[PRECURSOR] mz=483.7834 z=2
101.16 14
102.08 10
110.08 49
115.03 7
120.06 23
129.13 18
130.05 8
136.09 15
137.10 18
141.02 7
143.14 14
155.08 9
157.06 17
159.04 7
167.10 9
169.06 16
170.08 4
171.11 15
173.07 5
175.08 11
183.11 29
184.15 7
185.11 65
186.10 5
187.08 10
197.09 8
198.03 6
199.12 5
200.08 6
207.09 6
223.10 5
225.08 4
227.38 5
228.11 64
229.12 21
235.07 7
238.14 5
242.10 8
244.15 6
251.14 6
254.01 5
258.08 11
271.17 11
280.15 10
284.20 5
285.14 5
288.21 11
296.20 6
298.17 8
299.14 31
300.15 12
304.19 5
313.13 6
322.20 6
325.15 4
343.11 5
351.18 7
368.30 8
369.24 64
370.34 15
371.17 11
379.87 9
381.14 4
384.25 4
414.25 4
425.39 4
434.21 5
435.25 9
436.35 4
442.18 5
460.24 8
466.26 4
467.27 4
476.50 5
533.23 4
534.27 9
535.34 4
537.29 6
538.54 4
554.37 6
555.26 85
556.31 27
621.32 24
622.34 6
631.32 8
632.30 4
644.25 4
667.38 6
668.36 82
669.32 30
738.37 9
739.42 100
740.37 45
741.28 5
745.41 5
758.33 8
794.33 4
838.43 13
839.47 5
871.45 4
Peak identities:
* 185.11 = y1 +R[Label:13C(6)15N(4)]
* 298.17 = y2 +I
* 369.24 = y3 +A
* 555.26 = y5 +AD
* 668.36 = y6 +I
* 739.42 = y7 +A
* 838.43 = y8 +V
* 129.13 = b2 +GA
* 228.11 = b3 +V
* 299.14 = b4 +A
* 167.10 = y1-H2O
* 280.15 = y2-H2O
* 351.18 = y3-H2O
* 467.27 = y4-NH3
* 537.29 = y5-H2O
* 101.16 = a2
* 200.08 = a3
* 271.17 = a4
* 384.25 = a5
* 556.31 = y5 iso1
* 740.37 = y7 iso1
* 839.47 = y8 iso1
Candidate sequences: {"GAVAIADAIR[Label:13C(6)15N(4)]": "almost certain, 99%"}
Modified residues: a heavy SILAC label on R10
Error: -1.1 ppm
Bonds covered: 7 of 9
From protein: Ran GTPase-activating protein 1 (RANGAP1, P46060)
Species: Homo sapiens
Observed mass: 965.552 Da
Order taken from the database: G1-A2, A6-D7

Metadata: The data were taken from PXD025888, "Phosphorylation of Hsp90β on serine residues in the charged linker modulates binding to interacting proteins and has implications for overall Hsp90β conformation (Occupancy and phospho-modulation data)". The origin of the sample is Homo sapiens. Acquisition instrument: Orbitrap Fusion. Fragment masses are of low resolution, good to about 0.5 m/z.